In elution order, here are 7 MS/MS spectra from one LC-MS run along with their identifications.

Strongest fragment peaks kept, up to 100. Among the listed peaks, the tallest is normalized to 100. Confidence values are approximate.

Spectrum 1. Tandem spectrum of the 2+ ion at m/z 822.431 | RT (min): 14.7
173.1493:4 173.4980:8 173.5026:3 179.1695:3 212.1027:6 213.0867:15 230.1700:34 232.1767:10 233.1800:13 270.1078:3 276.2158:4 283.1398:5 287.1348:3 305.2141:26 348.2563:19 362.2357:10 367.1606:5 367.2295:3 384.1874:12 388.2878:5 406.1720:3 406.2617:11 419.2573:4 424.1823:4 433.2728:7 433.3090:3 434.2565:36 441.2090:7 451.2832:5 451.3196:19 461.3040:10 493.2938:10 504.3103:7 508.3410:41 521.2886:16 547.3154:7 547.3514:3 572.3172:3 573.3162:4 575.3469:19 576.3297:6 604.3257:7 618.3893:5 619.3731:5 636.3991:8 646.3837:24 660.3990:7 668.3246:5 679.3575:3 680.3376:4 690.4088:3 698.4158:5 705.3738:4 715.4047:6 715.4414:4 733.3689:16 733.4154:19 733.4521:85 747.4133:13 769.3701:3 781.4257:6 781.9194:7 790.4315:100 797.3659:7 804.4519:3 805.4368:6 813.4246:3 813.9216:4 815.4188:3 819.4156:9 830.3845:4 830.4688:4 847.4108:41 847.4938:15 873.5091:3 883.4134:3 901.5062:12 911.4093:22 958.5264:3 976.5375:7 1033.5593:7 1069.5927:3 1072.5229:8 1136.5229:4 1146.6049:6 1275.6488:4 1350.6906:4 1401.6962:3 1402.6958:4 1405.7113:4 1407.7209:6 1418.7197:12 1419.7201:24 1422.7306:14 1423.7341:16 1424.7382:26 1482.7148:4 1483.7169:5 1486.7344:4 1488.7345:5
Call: [+304.2071]-ESM[+15.9949]ENPQGK[+304.2071] (0.99)
Elemental formula: C56[13C]14H116N14[15N]4O24S | Bonds covered: 8 of 8 | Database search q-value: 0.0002 | Organism: Rattus norvegicus | Neutral mass: 1642.847 Da
Fragment ions: 283.1398 internal PQG; 305.2141 cleaved tag; 367.2295 y4 2+; 406.2617 a1; 433.3090 y1-H2O; 434.2565 b1; 451.3196 y1; 493.2938 a2; 508.3410 y2; 521.2886 b2; 604.3257 b3-CH4SO; 618.3893 y3-H2O; 619.3731 y3-NH3; 636.3991 y3; 668.3246 b3; 715.4414 y4-H2O; 733.3689 b4-CH4SO; 733.4521 y4; 769.3701 a4; 790.4315 parent-CH4SO 2+; 797.3659 b4; 813.4246 parent-H2O 2+; 813.9216 parent-NH3 2+; 830.4688 y5-NH3; 847.4108 b5-CH4SO; 847.4938 y5; 883.4134 a5; 911.4093 b5; 958.5264 y6-H2O; 976.5375 y6; 1072.5229 b7-CH4SO; 1136.5229 b7; 1146.6049 y8-CH4SO

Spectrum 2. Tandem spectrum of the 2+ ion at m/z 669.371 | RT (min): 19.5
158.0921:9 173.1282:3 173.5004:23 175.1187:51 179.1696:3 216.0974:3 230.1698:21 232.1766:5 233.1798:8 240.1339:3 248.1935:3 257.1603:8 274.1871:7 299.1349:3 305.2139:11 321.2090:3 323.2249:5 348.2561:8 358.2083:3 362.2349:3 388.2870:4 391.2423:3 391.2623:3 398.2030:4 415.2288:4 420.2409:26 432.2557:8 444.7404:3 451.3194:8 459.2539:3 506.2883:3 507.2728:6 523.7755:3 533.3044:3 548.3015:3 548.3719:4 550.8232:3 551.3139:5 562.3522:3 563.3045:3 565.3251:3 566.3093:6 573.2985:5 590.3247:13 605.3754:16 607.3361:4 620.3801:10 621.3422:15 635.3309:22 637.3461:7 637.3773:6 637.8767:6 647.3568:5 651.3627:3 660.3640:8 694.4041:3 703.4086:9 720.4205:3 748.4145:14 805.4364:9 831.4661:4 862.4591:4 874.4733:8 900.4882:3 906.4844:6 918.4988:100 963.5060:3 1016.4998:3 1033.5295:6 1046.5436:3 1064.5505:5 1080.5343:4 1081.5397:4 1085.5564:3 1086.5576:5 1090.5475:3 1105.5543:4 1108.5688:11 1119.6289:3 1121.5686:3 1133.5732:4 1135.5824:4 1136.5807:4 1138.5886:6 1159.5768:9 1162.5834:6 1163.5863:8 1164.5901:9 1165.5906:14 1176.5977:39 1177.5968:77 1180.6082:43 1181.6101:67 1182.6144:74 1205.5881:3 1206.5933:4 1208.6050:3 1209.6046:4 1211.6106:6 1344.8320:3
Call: [+304.2071]-DSQLGTGTVR (0.99)
Elemental formula: C49[13C]7H97N15[15N]2O20 | Bonds covered: 9 of 9 | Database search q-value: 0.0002 | Neutral mass: 1336.727 Da
Fragment ions: 158.0921 y1-NH3; 175.1187 y1; 216.0974 internal GTG; 257.1603 y2-NH3; 274.1871 y2; 305.2139 cleaved tag; 358.2083 y3-NH3; 415.2288 y4-NH3; 420.2409 b1; 432.2557 y4; 507.2728 b2; 533.3044 y5; 573.2985 y6-NH3; 590.3247 y6; 607.3361 a3; 635.3309 b3; 660.3640 parent-H2O 2+; 703.4086 y7; 720.4205 a4; 748.4145 b4; 805.4364 b5; 831.4661 y8; 900.4882 y9-H2O; 906.4844 b6; 918.4988 y9; 963.5060 b7; 1046.5436 b8-H2O; 1064.5505 b8

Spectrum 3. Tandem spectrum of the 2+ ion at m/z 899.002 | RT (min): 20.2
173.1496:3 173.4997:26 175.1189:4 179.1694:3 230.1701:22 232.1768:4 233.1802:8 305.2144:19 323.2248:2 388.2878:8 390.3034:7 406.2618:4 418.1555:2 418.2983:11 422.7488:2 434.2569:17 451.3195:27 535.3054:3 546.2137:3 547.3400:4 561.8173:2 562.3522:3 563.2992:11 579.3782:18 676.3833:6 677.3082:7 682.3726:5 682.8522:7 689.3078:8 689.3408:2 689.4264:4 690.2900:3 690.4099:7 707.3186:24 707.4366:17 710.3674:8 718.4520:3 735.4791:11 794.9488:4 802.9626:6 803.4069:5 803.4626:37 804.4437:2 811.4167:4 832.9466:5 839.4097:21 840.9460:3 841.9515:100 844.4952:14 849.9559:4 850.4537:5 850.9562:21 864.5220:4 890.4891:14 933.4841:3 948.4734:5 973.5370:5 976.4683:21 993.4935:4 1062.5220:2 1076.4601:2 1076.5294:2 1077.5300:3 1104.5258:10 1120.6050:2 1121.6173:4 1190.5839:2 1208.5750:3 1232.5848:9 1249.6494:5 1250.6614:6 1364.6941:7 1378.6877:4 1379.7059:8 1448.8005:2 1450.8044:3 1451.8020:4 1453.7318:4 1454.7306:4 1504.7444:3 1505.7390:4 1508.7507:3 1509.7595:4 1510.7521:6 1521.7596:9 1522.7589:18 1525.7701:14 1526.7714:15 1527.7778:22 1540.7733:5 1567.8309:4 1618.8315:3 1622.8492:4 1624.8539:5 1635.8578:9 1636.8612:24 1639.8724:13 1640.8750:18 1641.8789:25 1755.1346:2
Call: [+304.2071]-IEEQEEQRK[+304.2071] (0.90)
Elemental formula: C64[13C]14H131N17[15N]4O26 | Bonds covered: 8 of 8 | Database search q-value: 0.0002 | Neutral mass: 1795.989 Da
Fragment ions: 305.2144 cleaved tag; 390.3034 a1; 418.2983 b1; 451.3195 y1; 547.3400 b2; 676.3833 b3; 718.4520 y3-NH3; 735.4791 y3; 804.4437 b4; 864.5220 y4; 890.4891 parent-NH3 2+; 933.4841 b5; 1062.5220 b6; 1121.6173 y6; 1190.5839 b7; 1250.6614 y7; 1379.7059 y8

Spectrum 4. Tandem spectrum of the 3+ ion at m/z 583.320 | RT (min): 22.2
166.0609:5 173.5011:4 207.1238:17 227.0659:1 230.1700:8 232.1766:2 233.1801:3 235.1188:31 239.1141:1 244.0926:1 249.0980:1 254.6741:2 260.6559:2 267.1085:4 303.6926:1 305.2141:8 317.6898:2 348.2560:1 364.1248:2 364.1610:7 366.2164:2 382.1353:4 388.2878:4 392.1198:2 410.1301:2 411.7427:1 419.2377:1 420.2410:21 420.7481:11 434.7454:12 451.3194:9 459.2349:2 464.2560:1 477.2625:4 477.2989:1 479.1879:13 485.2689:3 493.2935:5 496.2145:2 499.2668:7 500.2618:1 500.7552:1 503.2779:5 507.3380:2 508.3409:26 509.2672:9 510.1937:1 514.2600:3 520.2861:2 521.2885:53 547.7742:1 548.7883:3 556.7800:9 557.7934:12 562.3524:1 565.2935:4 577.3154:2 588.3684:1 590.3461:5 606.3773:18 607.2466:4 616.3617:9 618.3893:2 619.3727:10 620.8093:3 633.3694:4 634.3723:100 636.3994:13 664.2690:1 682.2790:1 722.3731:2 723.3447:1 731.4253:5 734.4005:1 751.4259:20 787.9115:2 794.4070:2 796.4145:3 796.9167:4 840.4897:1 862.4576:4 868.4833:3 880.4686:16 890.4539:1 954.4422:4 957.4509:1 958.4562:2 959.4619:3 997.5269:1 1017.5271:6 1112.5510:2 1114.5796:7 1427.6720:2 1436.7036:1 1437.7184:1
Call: [+304.2071]-DTLPHEDQGK[+304.2071] (0.99)
Elemental formula: C63[13C]14H124N16[15N]4O25 | Bonds covered: 9 of 9 | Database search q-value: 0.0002 | Neutral mass: 1746.938 Da
Fragment ions: 207.1238 internal PH-CO; 235.1188 internal PH; 239.1141 internal HE-CO; 244.0926 internal DQ; 249.0980 internal HE-H2O; 254.6741 y2 2+; 267.1085 internal HE; 305.2141 cleaved tag; 364.1248 internal HED-H2O; 364.1610 internal PHE; 382.1353 internal HED; 420.2410 b1; 434.7454 b5 2+; 451.3194 y1; 479.1879 internal PHED; 493.2935 a2; 499.2668 b6 2+; 500.2618 y6-H2O 2+; 500.7552 y6-NH3 2+; 503.2779 b2-H2O; 508.3409 y2; 509.2672 y6 2+; 510.1937 internal HEDQ; 521.2885 b2; 547.7742 b7-H2O 2+; 548.7883 y7-H2O 2+; 556.7800 b7 2+; 557.7934 y7 2+; 577.3154 parent-H2O 3+; 606.3773 a3; 607.2466 internal PHEDQ; 616.3617 b3-H2O; 618.3893 y3-H2O; 619.3727 y3-NH3; 620.8093 b8 2+; 634.3723 b3; 636.3994 y3; 664.2690 internal PHEDQG; 731.4253 b4; 734.4005 y4-NH3; 751.4259 y4; 840.4897 a5; 862.4576 y5-H2O; 868.4833 b5; 880.4686 y5; 997.5269 b6; 1017.5271 y6; 1112.5510 b7; 1114.5796 y7

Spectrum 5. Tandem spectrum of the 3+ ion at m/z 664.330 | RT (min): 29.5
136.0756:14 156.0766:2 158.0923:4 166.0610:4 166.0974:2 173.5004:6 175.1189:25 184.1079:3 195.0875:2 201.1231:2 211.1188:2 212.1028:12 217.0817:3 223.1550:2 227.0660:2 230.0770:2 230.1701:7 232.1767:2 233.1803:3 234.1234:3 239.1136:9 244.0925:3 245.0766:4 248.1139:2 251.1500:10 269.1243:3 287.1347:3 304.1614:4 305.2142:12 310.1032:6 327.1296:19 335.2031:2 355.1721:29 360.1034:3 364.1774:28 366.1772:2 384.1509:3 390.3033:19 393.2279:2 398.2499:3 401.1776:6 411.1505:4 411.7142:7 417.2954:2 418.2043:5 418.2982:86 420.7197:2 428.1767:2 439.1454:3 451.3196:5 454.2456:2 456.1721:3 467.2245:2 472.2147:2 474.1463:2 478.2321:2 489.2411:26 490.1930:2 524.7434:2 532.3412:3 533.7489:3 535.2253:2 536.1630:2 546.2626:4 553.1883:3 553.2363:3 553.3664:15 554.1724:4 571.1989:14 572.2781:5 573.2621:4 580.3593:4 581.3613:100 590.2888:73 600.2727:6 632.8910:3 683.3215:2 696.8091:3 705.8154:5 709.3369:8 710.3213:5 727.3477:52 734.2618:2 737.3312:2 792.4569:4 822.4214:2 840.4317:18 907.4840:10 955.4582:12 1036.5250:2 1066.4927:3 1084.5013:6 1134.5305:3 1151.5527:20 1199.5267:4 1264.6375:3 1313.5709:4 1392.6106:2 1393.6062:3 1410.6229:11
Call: [+304.2071]-LYPNDEDIHTANER (0.99)
Elemental formula: C79[13C]7H132N22[15N]2O30 | Bonds covered: 13 of 13 | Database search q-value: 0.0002 | Organism: Rattus norvegicus | Neutral mass: 1989.968 Da
Fragment ions: 136.0756 imm(Y); 158.0923 y1-NH3; 175.1189 y1; 184.1079 internal PN-CO; 211.1188 internal HT-CO; 212.1028 internal PN; 217.0817 internal DE-CO; 223.1550 internal IH-CO; 227.0660 internal DE-H2O; 230.0770 internal ND; 239.1136 internal HT; 244.0925 internal NE; 245.0766 internal DE; 251.1500 internal IH; 287.1347 y2-NH3; 304.1614 y2; 305.2142 cleaved tag; 327.1296 internal PND; 355.1721 y6-H2O 2+; 360.1034 internal DED; 364.1774 y6 2+; 366.1772 internal DIH; 390.3033 a1; 401.1776 y3-NH3; 411.7142 y7-H2O 2+; 418.2043 y3; 418.2982 b1; 420.7197 y7 2+; 456.1721 internal PNDE; 467.2245 internal DIHT; 472.2147 y4-NH3; 474.1463 internal NDED; 478.2321 y8 2+; 489.2411 y4; 490.1930 internal YPND; 533.7489 y9-H2O 2+; 553.3664 a2; 571.1989 internal PNDED; 572.2781 y5-H2O; 573.2621 y5-NH3; 581.3613 b2; 590.2888 y5; 600.2727 y10 2+; 696.8091 y12-H2O 2+; 705.8154 y12 2+; 709.3369 y6-H2O; 710.3213 y6-NH3; 727.3477 y6; 792.4569 b4; 822.4214 y7-H2O; 840.4317 y7; 907.4840 b5; 955.4582 y8; 1036.5250 b6; 1066.4927 y9-H2O; 1084.5013 y9; 1134.5305 b7-NH3; 1151.5527 b7; 1199.5267 y10; 1264.6375 b8; 1313.5709 y11; 1392.6106 y12-H2O; 1393.6062 y12-NH3; 1410.6229 y12

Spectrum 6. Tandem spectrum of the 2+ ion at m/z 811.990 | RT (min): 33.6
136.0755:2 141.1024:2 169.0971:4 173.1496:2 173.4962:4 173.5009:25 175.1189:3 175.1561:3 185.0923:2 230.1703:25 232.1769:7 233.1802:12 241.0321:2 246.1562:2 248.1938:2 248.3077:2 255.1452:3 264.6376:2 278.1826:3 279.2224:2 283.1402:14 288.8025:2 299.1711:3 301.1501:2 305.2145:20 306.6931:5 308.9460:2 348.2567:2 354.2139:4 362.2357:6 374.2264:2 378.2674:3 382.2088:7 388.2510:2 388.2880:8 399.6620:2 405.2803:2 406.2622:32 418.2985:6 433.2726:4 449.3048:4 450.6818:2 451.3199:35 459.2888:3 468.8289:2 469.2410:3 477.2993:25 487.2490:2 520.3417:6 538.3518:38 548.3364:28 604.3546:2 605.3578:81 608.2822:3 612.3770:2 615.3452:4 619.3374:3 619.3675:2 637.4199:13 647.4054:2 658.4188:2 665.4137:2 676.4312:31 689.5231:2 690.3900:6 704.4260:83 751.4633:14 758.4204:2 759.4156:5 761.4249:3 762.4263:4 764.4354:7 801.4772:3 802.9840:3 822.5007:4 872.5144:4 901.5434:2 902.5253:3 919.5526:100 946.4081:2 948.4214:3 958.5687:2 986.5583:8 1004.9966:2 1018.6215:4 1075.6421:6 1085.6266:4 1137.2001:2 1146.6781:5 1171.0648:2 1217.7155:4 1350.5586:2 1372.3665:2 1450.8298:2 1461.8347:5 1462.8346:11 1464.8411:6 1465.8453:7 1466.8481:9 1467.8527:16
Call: [+304.2071]-TAAGVPANVSK[+304.2071] (0.99)
Elemental formula: C59[13C]14H125N15[15N]4O21 | Bonds covered: 10 of 10 | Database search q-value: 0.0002 | Organism: Rattus norvegicus | Neutral mass: 1621.965 Da
Fragment ions: 141.1024 internal PA-CO; 169.0971 internal PA; 283.1402 internal PAN; 299.1711 internal AAGV; 301.1501 internal NVS; 305.2145 cleaved tag; 378.2674 a1; 382.2088 internal VPAN; 406.2622 b1; 449.3048 a2; 451.3199 y1; 459.2888 b2-H2O; 469.2410 internal PANVS; 477.2993 b2; 520.3417 a3; 538.3518 y2; 548.3364 b3; 605.3578 b4; 637.4199 y3; 676.4312 a5; 704.4260 b5; 751.4633 y4; 801.4772 b6; 802.9840 parent-H2O 2+; 822.5007 y5; 872.5144 b7; 901.5434 y6-H2O; 902.5253 y6-NH3; 919.5526 y6; 958.5687 a8; 986.5583 b8; 1018.6215 y7; 1075.6421 y8; 1085.6266 b9; 1146.6781 y9; 1217.7155 y10

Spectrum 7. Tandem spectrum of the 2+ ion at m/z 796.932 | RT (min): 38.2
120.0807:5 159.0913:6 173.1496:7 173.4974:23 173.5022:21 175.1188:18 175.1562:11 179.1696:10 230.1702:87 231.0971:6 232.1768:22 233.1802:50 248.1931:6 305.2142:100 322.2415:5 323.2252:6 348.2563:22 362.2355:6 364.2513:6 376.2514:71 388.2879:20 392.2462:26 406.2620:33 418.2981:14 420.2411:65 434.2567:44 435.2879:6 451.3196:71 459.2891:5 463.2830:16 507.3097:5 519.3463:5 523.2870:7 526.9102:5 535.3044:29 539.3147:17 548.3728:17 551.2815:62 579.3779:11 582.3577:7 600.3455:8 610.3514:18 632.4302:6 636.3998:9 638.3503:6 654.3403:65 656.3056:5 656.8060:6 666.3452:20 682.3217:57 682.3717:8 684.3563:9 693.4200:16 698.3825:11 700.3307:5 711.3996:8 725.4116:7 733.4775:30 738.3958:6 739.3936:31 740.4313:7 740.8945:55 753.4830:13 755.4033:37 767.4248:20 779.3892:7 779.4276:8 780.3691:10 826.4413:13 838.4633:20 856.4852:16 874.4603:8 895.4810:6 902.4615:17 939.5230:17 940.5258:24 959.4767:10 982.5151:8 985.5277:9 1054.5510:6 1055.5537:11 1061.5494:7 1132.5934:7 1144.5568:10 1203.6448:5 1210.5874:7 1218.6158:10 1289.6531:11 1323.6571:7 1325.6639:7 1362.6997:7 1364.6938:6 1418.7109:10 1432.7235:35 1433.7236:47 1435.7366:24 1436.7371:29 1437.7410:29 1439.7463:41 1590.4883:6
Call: [+304.2071]-AYDLAGSC[+57.0215]K[+304.2071] (0.99)
Elemental formula: C57[13C]14H115N13[15N]4O21S | Bonds covered: 8 of 8 | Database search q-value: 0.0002 | Neutral mass: 1591.849 Da
Fragment ions: 305.2142 cleaved tag; 348.2563 a1; 376.2514 b1; 451.3196 y1; 539.3147 b2; 654.3403 b3; 698.3825 y3; 755.4033 y4; 767.4248 b4; 826.4413 y5; 838.4633 b5; 895.4810 b6; 939.5230 y6; 982.5151 b7; 1054.5510 y7

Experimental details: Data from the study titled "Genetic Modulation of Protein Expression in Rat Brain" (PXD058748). Taxon: Rattus norvegicus. Sample details: material: whole brain. The protease used was trypsin. MS2 spectra: HCD, acquired on Orbitrap Fusion.